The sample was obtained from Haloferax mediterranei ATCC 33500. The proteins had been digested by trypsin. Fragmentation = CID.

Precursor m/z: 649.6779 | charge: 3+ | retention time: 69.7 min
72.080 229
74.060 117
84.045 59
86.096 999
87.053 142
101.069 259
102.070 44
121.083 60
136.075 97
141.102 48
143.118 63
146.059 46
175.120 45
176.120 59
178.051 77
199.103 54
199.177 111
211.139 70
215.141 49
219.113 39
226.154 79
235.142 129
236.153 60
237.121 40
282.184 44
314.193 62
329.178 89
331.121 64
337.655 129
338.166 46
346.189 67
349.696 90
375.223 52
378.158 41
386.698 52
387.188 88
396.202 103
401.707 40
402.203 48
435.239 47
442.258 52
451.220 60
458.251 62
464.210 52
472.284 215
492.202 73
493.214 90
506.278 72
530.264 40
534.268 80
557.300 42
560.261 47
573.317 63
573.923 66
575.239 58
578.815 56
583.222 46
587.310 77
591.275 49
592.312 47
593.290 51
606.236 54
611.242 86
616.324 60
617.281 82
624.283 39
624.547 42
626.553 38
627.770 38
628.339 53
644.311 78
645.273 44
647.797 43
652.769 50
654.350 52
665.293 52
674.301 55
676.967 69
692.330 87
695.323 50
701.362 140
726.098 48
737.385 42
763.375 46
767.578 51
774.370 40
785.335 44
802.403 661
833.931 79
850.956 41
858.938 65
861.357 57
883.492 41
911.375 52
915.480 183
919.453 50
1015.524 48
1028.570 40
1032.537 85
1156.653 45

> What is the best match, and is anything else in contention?
#1 VYDNVTVQIITNDPTVR (prob. 0.99)

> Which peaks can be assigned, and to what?
86.096 imm(L/I), 802.403 y7, 101.069 imm(Q), 72.080 imm(V), 472.284 y4, 915.480 y8, 701.362 y6, 235.142 a2, 74.060 imm(T), 136.075 imm(Y), 692.330 b6, 1032.537 b9, 833.931 y15-18^2, 587.310 y5, 492.202 b4, 506.278 y9-17^2, 331.121 int TND, 458.251 y8^2, 84.045 imm(Q-17), 578.815 y10^2, 674.301 b6-18, 464.210 a4, 919.453 b8, 591.275 b5, 1015.524 b9-17, 175.120 y1, 1156.653 y10, 378.158 b3, 1028.570 y9, 401.707 y7^2, 774.370 b7-17

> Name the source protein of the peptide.
ABC transporter substrate-binding protein (BM92_19575, M0IQ54), residues 273 to 289.

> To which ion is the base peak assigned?
m/z 86.096 is due to imm(L/I), that is, the immonium ion of leucine or isoleucine.